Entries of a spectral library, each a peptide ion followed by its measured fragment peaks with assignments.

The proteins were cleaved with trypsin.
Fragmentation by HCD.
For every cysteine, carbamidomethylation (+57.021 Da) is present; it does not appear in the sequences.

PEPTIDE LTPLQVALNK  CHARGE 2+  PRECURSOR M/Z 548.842
120.081	98	?
125.108	15	?
129.103	92	y1-H2O
130.065	21	?
130.086	31	y1-NH3
131.081	13	?
136.076	100	?
142.123	26	?
147.113	44	y1
159.092	15	?
173.128	16	?
175.119	34	?
180.970	12	?
183.149	91	internal-PL-CO
187.144	76	a2
201.124	20	?
207.113	41	?
211.145	41	internal-PL
215.140	48	b2
226.119	18	?
233.165	25	?
235.109	23	?
244.131	15	y2-NH3
261.157	34	y2
302.345	13	?
334.177	24	?
339.203	42	internal-PLQ
374.246	16	y3
385.254	12	?
438.268	14	?
441.778	73	y8++
445.278	26	y4
509.310	19	internal-PLQVA
544.346	46	y5
619.630	12	?
622.390	24	internal-PLQVAL
655.387	25	y6-NH3
672.411	66	y6
762.428	18	?
785.489	45	y7
882.544	79	y8
1085.652	13	?
Conf.: very strong, 99%